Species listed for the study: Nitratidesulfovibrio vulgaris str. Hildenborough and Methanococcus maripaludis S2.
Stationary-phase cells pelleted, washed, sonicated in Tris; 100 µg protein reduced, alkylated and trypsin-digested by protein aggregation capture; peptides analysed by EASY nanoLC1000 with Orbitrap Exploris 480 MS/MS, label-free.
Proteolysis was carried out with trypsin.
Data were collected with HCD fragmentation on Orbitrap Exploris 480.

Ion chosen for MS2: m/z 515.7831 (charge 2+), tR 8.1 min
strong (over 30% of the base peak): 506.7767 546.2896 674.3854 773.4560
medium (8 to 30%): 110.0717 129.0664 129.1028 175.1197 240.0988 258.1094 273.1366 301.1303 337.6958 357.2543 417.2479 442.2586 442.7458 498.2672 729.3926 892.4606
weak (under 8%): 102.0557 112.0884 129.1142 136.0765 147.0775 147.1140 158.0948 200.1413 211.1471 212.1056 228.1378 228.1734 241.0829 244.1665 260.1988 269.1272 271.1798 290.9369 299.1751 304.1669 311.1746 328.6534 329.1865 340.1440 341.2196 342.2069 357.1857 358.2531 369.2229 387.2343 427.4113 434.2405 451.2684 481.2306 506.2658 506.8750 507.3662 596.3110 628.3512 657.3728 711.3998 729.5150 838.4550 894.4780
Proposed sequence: EQVKEIER 0.99
Mods: none | Molecular formula: C43H75N13O16 | Monoisotopic mass: 1029.5455 Da | Mass error: +6.0 ppm | Share of listed intensity explained: 61% | Bonds covered: 5 of 7 | Protein match: Alanine--tRNA ligase (alaS, P61710) | Protein's organism: Methanococcus maripaludis | Observed mass: 1029.552 Da
Peak identities: 175.1197 is y1, 417.2479 is y3, 546.2896 is y4, 674.3854 is y5, 337.6958 is y5 2+, 773.4560 is y6, 387.2343 is y6 2+, 258.1094 is b2, 158.0948 is y1-NH3, 442.2586 is y7-H2O 2+, 442.7458 is y7-NH3 2+, 240.0988 is b2-H2O, 241.0829 is b2-NH3, 596.3110 is b5-H2O, 102.0557 is a1, 329.1865 is a3, 506.7767 is precursor-H2O 2+, 228.1734 is int(VK), 112.0884 is imm(R-NH3), 129.1142 is imm(R)